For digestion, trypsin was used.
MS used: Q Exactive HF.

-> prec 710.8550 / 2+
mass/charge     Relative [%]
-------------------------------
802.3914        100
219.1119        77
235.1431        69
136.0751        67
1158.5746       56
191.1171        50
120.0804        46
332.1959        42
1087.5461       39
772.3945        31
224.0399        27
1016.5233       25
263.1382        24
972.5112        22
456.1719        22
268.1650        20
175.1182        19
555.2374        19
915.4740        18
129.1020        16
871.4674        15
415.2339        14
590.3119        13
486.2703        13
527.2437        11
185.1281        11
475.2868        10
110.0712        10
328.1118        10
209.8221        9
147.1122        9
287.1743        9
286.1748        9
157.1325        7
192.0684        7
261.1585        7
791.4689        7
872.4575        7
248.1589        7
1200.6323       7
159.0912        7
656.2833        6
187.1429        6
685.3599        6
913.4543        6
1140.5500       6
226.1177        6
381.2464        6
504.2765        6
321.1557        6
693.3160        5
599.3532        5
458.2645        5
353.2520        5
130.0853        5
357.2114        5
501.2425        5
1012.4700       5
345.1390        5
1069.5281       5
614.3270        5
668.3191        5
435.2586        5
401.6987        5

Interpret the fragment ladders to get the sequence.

Taking the precursor at m/z 710.8550 with its charge of 2+, we get a neutral mass of 1419.695 Da.

y series | from C-terminus | start H2O + H+ (19.018):
y1 175.1182: +156.1004 = R
y3 501.2425: +326.1243 = a mass that would fit Y + Y
y4 614.3270: +113.0845 = L/I
y5 685.3599: +71.0329 = A
y6 772.3945: +87.0346 = S
y7 871.4674: +99.0729 = V
y8 972.5112: +101.0438 = T
y9 1087.5461: +115.0349 = D
y10 1158.5746: +71.0285 = A
Difference between MH+ and the last y ion: 262.13 = a gap, perhaps V + Y

Sequence with mass gaps: (262.13 Da)ADTVSAL(326.1243 Da)R. Read L as L or I.

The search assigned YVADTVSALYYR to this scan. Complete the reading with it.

Gap 262.13 -> YV (262.132)
Gap 326.1243 -> YY (326.127)
Its calculated mass is 1419.703 Da, and the precursor gives 1419.695.

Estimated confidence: high, 90%
Ions assigned:
136.0751	Y immonium
175.1182	y1
235.1431	a2
263.1382	b2
321.1557	y2-NH3
501.2425	y3
614.3270	y4
685.3599	y5
772.3945	y6
871.4674	y7
972.5112	y8
1069.5281	y9-H2O
1087.5461	y9
1158.5746	y10